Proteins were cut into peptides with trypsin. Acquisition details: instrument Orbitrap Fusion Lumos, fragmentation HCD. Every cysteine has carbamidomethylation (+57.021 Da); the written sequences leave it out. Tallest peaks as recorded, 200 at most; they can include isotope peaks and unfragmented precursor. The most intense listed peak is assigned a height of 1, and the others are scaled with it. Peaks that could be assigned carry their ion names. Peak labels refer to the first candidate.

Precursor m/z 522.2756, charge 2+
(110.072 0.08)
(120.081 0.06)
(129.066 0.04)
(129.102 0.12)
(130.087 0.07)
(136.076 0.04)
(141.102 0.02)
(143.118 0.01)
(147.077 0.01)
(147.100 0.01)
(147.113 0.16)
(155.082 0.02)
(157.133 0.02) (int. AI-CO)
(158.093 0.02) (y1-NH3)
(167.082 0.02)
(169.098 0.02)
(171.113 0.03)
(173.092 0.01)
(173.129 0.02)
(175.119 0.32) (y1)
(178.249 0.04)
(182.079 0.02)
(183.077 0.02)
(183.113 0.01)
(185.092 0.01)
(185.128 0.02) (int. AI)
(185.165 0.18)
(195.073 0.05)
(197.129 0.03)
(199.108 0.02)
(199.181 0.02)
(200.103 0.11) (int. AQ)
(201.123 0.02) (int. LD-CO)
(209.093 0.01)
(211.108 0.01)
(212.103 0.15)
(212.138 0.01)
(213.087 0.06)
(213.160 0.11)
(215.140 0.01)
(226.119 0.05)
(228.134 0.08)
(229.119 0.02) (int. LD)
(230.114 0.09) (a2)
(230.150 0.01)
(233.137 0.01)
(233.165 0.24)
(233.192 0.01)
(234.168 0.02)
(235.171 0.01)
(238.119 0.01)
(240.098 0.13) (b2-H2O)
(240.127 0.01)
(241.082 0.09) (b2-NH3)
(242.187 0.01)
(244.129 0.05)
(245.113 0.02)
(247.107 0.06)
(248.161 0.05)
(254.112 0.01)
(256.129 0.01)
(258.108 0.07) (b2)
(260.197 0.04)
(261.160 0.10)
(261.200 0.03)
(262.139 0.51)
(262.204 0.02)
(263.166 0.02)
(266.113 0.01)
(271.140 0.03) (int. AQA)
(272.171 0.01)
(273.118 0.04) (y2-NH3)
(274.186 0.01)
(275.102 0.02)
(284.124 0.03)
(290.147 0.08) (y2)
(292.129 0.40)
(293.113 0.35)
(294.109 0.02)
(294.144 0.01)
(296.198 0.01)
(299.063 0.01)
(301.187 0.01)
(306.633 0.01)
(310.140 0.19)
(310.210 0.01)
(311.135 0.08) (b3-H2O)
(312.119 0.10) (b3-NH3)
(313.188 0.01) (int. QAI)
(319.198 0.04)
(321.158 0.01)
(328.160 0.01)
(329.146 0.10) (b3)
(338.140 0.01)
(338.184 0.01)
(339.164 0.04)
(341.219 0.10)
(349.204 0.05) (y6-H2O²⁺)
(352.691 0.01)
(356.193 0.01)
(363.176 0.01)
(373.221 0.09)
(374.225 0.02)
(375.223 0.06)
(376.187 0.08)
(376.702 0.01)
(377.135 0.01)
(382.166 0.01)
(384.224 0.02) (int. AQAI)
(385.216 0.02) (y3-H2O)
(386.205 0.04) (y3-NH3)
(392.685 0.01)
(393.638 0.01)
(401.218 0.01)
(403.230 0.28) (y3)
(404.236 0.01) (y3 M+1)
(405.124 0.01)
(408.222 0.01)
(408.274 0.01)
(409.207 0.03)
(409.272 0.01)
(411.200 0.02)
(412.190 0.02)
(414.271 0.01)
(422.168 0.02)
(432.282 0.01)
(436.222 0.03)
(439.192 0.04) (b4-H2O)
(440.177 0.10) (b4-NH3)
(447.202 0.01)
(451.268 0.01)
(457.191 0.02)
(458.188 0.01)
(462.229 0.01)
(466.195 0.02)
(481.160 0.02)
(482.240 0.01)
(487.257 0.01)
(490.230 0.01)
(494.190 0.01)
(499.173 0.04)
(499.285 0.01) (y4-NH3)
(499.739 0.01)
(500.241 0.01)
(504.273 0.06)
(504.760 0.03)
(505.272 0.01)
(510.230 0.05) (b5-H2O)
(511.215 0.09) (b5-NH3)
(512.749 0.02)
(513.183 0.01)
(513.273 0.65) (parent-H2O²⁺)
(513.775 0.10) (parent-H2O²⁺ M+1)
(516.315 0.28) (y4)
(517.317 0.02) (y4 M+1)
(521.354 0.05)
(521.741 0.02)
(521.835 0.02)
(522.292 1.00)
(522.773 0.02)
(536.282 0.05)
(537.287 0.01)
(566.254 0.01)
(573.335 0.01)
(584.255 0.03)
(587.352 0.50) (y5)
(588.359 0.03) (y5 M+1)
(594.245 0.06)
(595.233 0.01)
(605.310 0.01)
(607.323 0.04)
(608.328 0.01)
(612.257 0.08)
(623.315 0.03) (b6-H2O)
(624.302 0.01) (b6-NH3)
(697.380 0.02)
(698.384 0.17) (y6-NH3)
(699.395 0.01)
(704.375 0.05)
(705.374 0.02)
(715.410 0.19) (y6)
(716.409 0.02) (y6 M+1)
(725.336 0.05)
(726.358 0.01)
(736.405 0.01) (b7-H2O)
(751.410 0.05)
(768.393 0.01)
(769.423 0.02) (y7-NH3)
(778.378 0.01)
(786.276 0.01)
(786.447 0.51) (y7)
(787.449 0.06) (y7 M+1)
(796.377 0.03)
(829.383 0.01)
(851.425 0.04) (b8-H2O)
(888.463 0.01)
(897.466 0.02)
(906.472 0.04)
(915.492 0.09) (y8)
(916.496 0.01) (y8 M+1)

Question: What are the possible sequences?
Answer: QEAQAILDR
Conf.: 90%

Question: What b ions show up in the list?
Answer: b2 and b3.

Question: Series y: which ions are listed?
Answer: y1, y2, y3, y4, y5, y6, y7 and y8.

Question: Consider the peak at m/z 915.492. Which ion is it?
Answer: The peak at m/z 915.492 is assigned to y8, which represents the last 8 residues (EAQAILDR), charge 1+.

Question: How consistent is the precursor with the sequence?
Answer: m/z (calc) = 522.2776; error = -3.9 ppm.